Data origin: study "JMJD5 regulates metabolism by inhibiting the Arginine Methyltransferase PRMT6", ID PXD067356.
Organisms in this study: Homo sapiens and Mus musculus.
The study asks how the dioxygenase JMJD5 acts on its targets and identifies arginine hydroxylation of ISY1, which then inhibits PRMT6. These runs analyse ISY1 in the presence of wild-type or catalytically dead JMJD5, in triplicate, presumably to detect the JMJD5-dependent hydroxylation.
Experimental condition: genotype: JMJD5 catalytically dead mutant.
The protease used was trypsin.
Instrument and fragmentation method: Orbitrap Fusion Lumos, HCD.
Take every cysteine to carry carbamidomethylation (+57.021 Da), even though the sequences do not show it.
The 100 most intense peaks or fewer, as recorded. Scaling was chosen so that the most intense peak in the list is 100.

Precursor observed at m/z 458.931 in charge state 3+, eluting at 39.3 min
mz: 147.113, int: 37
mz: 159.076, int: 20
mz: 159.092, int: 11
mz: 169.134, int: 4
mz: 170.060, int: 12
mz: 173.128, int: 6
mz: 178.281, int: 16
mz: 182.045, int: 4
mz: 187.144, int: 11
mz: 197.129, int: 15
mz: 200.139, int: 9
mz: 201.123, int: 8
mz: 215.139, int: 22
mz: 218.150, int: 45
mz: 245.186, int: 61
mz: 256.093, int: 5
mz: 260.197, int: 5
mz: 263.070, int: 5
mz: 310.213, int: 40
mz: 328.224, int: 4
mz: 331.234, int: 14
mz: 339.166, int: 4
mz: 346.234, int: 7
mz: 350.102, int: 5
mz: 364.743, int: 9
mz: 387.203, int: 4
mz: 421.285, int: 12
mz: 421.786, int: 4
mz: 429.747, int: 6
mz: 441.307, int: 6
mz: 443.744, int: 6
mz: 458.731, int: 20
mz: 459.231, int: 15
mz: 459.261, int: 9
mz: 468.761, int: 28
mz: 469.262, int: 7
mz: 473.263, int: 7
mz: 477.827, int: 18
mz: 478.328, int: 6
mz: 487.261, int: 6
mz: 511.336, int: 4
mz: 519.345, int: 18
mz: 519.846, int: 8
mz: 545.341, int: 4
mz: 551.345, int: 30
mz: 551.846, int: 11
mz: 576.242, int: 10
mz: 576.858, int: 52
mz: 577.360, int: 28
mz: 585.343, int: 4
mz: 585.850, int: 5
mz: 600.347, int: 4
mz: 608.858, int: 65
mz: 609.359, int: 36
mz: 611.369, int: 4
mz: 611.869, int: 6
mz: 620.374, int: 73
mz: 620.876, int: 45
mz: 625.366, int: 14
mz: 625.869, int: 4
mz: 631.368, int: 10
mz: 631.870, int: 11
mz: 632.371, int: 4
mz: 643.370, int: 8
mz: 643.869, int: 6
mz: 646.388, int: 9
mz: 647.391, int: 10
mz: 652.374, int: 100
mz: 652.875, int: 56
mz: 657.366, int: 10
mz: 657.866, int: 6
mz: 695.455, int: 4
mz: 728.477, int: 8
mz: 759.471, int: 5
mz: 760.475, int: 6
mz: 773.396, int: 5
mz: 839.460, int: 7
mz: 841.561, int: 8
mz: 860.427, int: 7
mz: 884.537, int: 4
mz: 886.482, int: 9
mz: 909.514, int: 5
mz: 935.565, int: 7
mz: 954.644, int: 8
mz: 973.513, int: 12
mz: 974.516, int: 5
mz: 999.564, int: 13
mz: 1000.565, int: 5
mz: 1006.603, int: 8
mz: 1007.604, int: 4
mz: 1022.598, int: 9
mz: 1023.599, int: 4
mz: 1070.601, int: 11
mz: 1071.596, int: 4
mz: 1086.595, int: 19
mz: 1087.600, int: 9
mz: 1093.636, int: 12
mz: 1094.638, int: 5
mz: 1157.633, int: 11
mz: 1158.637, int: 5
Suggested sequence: ASDM[Oxidation]LIRQLLAK
Posterior probability: 99%
Modified residues: oxidation on M4
Chemical formula: C59H107N17O18S
Intensity explained: 56%
Precursor neutral mass: 1373.771 Da
Order not fixed by the main ion series: R7-L9
Peaks accounted for: y1 (147.113); b2 (159.076); y2-H2O (200.139); y2-NH3 (201.123); y2 (218.150); b3-H2O (256.093); y3 (331.234); int. SDM[Oxidation] (350.102); y6²⁺ (364.743); y7²⁺ (421.285); y7²⁺+i (421.786); y8²⁺ (477.827); y8²⁺+i (478.328); int. LIRQ (511.336); y9-CH4SO²⁺ (519.345); y9-CH4SO²⁺+i (519.846); y9²⁺ (551.345); y9²⁺+i (551.846); y10-CH4SO²⁺ (576.858); y10-CH4SO²⁺+i (577.360); y10-NH3²⁺ (600.347); y10²⁺ (608.858); y10²⁺+i (609.359); y11-CH4SO²⁺ (620.374); y11-CH4SO²⁺+i (620.876); y11-H2O²⁺ (643.370); y11-H2O²⁺+i (643.869); y11²⁺ (652.374); y11²⁺+i (652.875); y6 (728.477); y7 (841.561); y8 (954.644); b10-CH4SO (1093.636); b10-CH4SO+i (1094.638); b10 (1157.633); b10+i (1158.637)